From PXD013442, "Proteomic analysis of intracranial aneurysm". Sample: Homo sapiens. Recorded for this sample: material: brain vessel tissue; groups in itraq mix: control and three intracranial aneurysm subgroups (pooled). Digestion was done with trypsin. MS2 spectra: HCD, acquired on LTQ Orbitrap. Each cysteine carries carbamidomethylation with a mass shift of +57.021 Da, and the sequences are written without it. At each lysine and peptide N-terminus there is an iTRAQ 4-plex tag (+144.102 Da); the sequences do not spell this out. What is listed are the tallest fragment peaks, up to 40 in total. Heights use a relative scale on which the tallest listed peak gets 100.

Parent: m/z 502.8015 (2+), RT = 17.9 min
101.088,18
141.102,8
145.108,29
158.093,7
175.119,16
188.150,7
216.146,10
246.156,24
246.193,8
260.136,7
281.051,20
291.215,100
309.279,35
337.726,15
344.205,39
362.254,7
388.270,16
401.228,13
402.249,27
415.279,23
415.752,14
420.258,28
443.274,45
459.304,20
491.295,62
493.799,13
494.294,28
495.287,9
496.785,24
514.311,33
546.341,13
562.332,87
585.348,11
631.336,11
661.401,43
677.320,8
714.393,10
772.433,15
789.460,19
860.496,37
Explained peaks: y1 +K (291.215), y2 +E (420.258), y3 +A (491.295), y4 +A (562.332), y5 +V (661.401), y6 +Q (789.460), b1 +A (216.146), b2 +Q (344.205), b3 +V (443.274), b4 +A (514.311), b5 +A (585.348), b6 +E (714.393), y2-H2O (402.249), y6-NH3 (772.433), a1 (188.150), a3 (415.279), prec-H2O++ (493.799), prec-NH3++ (494.294), tag ion (145.108)
Candidate: AQVAAEK, probability 99%
Molecular formula: C38[13C]6H77N11[15N]2O13
Precursor mass error: -2.1 ppm
Share of listed intensity explained: 66%
Protein match: Laminin subunit beta-1 (LAMB1, P07942)
Residues: 1605-1611
Organism: Homo sapiens
Measured neutral mass: 1003.588 Da